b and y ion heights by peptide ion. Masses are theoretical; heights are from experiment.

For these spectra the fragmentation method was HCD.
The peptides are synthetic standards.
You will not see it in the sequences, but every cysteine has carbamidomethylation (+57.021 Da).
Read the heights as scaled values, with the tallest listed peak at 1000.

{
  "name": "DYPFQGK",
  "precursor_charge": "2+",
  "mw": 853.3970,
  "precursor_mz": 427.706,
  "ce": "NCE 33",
  "peaks": [[147.1128, 80, "y1"], [204.1343, 214, "y2"], [279.0975, 61, "b2"], [288.6606, 495, "y5++"], [332.1928, 368, "y3"], [479.2613, 548, "y4"], [576.3140, 1000, "y5"]]
}

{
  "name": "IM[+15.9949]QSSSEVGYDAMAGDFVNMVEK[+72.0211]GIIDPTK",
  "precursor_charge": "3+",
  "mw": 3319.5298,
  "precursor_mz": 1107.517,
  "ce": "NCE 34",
  "peaks": [[147.1128, 138, "y1"], [248.1605, 144, "y2"], [261.1267, 135, "b2"], [345.2133, 1000, "y3"], [389.1853, 116, "b3"], [460.2402, 527, "y4"], [472.2766, 20, "y8++"], [476.2173, 93, "b4"], [563.2494, 38, "b5"], [573.3243, 218, "y5"], [650.2814, 32, "b6"], [686.4083, 90, "y6"], [743.4298, 477, "y7"], [779.3240, 139, "b7"], [878.3924, 202, "b8"], [935.4139, 127, "b9"], [943.5459, 247, "y8"], [1072.5885, 350, "y9"], [1098.4772, 43, "b10"], [1171.6569, 309, "y10"], [1213.5042, 59, "b11"], [1284.5413, 96, "b12"], [1302.6974, 122, "y11"], [1415.5818, 24, "b13"], [1416.7402, 321, "y12"], [1515.8087, 118, "y13"], [1658.6672, 15, "b16"], [1662.8771, 46, "y14"], [1777.9041, 15, "y15"], [1834.9255, 62, "y16"], [1905.9626, 33, "y17"]]
}

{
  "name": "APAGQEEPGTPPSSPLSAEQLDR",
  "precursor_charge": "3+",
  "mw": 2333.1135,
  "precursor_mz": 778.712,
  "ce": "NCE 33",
  "peaks": [[169.0972, 77, "b2"], [175.1190, 327, "y1"], [240.1343, 44, "b3"], [290.1459, 48, "y2"], [403.2299, 39, "y3"], [425.2143, 46, "b5"], [514.7722, 103, "y9++"], [531.2885, 117, "y4"], [554.2569, 70, "b6"], [558.2882, 34, "y10++"], [650.3306, 76, "y12++"], [660.3311, 93, "y5"], [683.2995, 292, "b7"], [698.8570, 1000, "y13++"], [731.3682, 98, "y6"], [818.4003, 384, "y7"], [837.3737, 70, "b9"], [931.4843, 160, "y8"], [938.4214, 415, "b10"], [1028.5371, 610, "y9"], [1115.5691, 160, "y10"], [1202.6012, 175, "y11"], [1299.6539, 367, "y12"], [1396.7067, 37, "y13"]]
}

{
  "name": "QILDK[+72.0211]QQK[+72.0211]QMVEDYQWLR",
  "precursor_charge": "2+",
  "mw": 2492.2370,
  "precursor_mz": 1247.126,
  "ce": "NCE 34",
  "peaks": [[175.1190, 855, "y1"], [242.1499, 410, "b2"], [288.2030, 357, "y2"], [355.2340, 180, "b3"], [474.2823, 298, "y3"], [765.4042, 1000, "y5"], [880.4312, 440, "y6"], [1009.4738, 821, "y7"], [1010.4882, 421, "b15++"], [1108.5422, 592, "y8"], [1239.5826, 692, "y9"], [1367.6412, 627, "y10"], [1567.7573, 533, "y11"], [1695.8159, 297, "y12"]]
}